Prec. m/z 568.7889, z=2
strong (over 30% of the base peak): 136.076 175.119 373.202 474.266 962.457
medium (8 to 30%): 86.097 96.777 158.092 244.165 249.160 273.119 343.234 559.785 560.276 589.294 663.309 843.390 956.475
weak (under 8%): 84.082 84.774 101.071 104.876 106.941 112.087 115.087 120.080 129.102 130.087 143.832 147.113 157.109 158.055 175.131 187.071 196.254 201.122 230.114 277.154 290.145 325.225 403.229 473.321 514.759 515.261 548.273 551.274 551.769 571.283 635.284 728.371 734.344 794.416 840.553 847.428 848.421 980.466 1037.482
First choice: YLDRDAIDR (secure)
Theoretical neutral mass: 1135.5622 Da | Precursor mass error: +0.9 ppm | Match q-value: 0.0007 | Neutral mass: 1135.563 Da
Fragment matches: 175.119 [y(1)]; 290.145 [y(2)]; 403.229 [y(3)]; 474.266 [y(4)]; 589.294 [y(5)]; 373.202 [y(6)²⁺]; 277.154 [b(2)]; 663.309 [b(5)]; 734.344 [b(6)]; 847.428 [b(7)]; 962.457 [b(8)]; 157.109 [y(1)-H2O]; 158.092 [y(1)-NH3]; 273.119 [y(2)-NH3]; 571.283 [y(5)-H2O]; 728.371 [y(6)-NH3]; 843.390 [y(7)-NH3]; 956.475 [y(8)-NH3]; 249.160 [a(2)]; 559.785 [precursor-H2O²⁺]; 560.276 [precursor-NH3²⁺]; 187.071 [int. DA]; 86.097 [imm. L/I]; 112.087 [imm. R-NH3]; 136.076 [imm. Y]; 848.421 [b(7)+i]

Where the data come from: The protease here was trypsin. The instrument in this experiment was Q Exactive; ions were fragmented by HCD.